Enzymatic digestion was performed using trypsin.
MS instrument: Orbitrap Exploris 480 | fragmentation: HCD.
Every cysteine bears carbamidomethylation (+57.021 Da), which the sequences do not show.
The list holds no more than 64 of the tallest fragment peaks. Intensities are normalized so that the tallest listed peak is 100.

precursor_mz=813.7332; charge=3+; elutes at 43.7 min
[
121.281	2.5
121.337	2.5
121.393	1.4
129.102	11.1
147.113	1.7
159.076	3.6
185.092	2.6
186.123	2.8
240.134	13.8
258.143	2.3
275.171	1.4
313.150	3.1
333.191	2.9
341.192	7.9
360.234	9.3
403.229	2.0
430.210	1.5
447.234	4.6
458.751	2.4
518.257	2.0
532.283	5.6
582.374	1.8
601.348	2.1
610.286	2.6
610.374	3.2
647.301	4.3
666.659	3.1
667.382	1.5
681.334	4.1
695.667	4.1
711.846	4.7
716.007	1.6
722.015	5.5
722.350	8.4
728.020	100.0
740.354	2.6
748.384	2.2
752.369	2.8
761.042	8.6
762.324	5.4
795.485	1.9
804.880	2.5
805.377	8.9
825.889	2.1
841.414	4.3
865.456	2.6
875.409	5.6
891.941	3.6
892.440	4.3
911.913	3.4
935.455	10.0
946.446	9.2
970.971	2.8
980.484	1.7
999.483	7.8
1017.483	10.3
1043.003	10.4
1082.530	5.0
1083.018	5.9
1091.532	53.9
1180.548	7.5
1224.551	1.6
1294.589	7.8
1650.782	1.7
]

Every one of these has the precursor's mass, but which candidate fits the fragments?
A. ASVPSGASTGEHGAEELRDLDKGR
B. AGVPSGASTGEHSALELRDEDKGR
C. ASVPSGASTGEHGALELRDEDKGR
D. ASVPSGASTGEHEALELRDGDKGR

D, which is ASVPSGASTGEHEALELRDGDKGR. b and y ions that find a matching peak: 11 for A, 1 for B, 11 for C and 13 for D.

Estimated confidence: high
Peaks accounted for:
728.020: y21 3+
1091.532: y21 2+
240.134: b3-H2O
1043.003: y20 2+
935.455: y17 2+
360.234: y3
761.042: y22 3+
999.483: y19 2+
1083.018: y21-NH3 2+
532.283: y5
1082.530: y21-H2O 2+
892.440: y16 2+ isotope
841.414: y15 2+
159.076: b2
891.941: y16 2+
313.150: int. PSGA
970.971: y18 2+
740.354: b9-H2O
458.751: y8 2+
258.143: b3
748.384: y13 2+
Likely co-fragmented peptide: FGKNYAALDEDQQK, charge 2, m/z 813.89; its peaks: y1 147.113, y2 275.171, b3 333.191, y3 403.229, b4 447.234, y4 518.257, y5 647.301, b6 681.334, b7 752.369, y6 762.324, b8 865.456, y7 875.409, y8 946.446, b9 980.484, y9 1017.483, y10 1180.548, b11 1224.551, y11 1294.589